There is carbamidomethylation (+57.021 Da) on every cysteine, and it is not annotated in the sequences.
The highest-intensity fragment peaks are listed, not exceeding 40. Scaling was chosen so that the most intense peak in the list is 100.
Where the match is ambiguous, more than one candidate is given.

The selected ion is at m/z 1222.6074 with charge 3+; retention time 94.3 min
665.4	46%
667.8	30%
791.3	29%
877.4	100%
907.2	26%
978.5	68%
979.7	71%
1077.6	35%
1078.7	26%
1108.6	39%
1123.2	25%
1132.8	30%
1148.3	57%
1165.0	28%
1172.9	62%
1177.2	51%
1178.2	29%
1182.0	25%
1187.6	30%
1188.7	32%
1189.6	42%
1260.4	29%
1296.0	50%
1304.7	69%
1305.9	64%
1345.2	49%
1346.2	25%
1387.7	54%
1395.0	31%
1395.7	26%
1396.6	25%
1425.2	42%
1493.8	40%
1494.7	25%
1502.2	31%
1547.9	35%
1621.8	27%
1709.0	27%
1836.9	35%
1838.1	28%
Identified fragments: 877.4 (y7), 979.7 (b19++), 1304.7 (y11), 978.5 (y8), 1305.9 (y11 isotope), 1148.3 (y32+++), 1177.2 (y33+++), 665.4 (y5), 1425.2 (y26++), 1836.9 (y16), 1077.6 (y9), 1547.9 (y14), 1395.0 (b27++), 1165.0 (b33+++), 1621.8 (y30++), 1078.7 (y9 isotope), 1182.0 (b23++), 1123.2 (b22-H2O++)
Top candidate: HSSLNAAHNTVTFAAGLHECGSVVQVTPDTLIYR
Reliability: probable, 90%
Mods: only the fixed ones | Calculated mass: 3664.8056 Da | Share of listed intensity explained: 52% | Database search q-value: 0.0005 | From protein: Zona pellucida sperm-binding protein 3 (ZP3, P79762) | Protein's organism: Gallus gallus | Neutral mass: 3664.800 Da

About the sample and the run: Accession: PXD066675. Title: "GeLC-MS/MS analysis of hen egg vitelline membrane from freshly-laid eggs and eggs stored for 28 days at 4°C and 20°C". The sample was taken from Gallus gallus. Sample conditions: strain: Lohmann Tradition laying hens; material: egg vitelline membrane; time: 28 days storage; treatment: storage at 20 °C. The protein sample was treated with trypsin for digestion. Spectra were acquired on LTQ Orbitrap Velos. MS2 resolution: low (0.5 m/z tolerance).